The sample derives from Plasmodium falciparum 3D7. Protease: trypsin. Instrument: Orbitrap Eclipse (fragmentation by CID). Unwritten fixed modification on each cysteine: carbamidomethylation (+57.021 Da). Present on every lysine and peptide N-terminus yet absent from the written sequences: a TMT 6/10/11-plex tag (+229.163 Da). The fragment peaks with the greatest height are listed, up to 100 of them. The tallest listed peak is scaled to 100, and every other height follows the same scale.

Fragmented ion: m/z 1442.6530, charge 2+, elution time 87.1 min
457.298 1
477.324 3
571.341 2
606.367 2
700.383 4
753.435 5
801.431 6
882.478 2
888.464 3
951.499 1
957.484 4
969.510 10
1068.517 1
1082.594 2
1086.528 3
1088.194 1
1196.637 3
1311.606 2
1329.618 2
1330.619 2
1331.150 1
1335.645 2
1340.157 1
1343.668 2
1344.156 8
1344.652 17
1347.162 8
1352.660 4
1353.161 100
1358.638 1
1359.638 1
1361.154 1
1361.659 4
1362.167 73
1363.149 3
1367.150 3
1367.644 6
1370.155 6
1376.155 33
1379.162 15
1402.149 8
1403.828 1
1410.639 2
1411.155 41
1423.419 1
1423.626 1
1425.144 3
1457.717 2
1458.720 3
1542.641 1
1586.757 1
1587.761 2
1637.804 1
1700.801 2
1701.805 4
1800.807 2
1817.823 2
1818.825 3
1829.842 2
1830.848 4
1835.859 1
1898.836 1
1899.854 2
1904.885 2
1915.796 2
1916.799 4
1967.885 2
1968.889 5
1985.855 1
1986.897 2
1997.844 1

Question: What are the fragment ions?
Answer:
969.510: y6
801.431: b5
753.435: y4
1701.805: y12 isotope
700.383: b4
957.484: b7-H3PO4
1458.720: y10 isotope
1086.528: b8-H3PO4
1196.637: y8
477.324: y2
888.464: b6
1818.825: b14-H3PO4 isotope
1330.619: b10-H3PO4 isotope
1329.618: b10-H3PO4
1700.801: y12
1457.717: y10
606.367: y3
1343.668: y9
571.341: b3
882.478: y5
1082.594: y7
1587.761: y11 isotope
1817.823: b14-H3PO4
1829.842: y13
1915.796: b14
1586.757: y11
457.298: b2
951.499: y6-H2O

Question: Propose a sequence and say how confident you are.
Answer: NINETSS(ph)ENENM(ox)NISEFETK
Certainty: 95%
Other candidates: n/a

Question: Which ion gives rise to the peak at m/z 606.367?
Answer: The ion observed at m/z 606.367 is y3. It represents the last 3 residues (ETK), charge 1+.

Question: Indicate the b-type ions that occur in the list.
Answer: b2, b3, b4, b5, b6 and b14.